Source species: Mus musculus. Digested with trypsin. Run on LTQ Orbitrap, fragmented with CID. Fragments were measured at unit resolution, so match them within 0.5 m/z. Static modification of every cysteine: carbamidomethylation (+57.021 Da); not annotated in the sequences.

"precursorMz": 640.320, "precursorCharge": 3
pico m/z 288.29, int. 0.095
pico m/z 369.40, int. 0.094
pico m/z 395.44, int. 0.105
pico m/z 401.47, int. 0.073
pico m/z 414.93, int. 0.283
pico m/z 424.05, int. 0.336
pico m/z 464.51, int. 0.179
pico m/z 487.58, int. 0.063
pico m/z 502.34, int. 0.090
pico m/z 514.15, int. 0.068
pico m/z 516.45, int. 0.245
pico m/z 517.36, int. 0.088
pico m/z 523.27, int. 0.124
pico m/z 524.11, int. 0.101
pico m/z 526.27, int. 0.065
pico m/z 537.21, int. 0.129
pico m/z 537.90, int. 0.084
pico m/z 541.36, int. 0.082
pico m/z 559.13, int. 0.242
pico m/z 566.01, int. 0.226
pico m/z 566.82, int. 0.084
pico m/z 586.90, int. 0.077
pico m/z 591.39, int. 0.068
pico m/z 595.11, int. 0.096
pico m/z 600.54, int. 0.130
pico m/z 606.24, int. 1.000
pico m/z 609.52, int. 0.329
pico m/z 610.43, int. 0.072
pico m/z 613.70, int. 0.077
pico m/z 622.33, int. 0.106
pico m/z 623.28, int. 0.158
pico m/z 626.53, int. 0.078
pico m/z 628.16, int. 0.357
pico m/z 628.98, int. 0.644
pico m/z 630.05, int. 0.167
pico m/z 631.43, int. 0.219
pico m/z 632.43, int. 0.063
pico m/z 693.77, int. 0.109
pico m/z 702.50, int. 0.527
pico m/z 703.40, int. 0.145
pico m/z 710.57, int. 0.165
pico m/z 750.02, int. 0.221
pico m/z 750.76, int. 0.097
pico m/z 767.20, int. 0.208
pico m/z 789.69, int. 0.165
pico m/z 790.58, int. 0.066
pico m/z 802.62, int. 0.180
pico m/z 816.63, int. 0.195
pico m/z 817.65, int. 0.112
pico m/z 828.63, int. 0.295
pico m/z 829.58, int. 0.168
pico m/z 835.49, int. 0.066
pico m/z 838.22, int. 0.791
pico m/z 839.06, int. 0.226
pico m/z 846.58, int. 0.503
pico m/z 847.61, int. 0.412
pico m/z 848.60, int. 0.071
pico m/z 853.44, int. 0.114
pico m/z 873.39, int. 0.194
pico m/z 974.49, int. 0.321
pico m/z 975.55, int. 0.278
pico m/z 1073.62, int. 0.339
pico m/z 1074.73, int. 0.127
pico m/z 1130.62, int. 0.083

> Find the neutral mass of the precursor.
The value is 1917.938 Da, the product of (m/z − 1.00728) and 3.

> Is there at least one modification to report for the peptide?
Affirmative: oxidation on M6.

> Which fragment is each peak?
288.29 -> y2 +LR, 401.47 -> y3 +L, 516.45 -> y4 +D, 702.50 -> y6 +GE, 395.44 -> y7(2+) +S, 846.58 -> y8 +G, 424.05 -> y8(2+), 369.40 -> b4, 974.49 -> b9, 1073.62 -> b10 +V, 1130.62 -> b11 +G, 566.01 -> b11(2+), 609.52 -> b12(2+) +S, 816.63 -> b16(2+), 710.57 -> y13-18(2+), 802.62 -> y15-18(2+), 600.54 -> b12-18(2+), 628.98 -> b13-18(2+), 464.51 -> y9-18(2+) or b5-18, 517.36 -> y4 M+1, 703.40 -> y6 M+1, 1074.73 -> b10 M+1

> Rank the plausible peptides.
LLAALM[Oxidation]DDDVGSGEDLLR
Estimated confidence: firm
Other possibilities: none found

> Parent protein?
Talin-2 (Tln2, Q71LX4), residues 597 to 614.

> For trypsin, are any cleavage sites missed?
It has none.

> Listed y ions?
y2, y3, y4, y6, y7 and y8.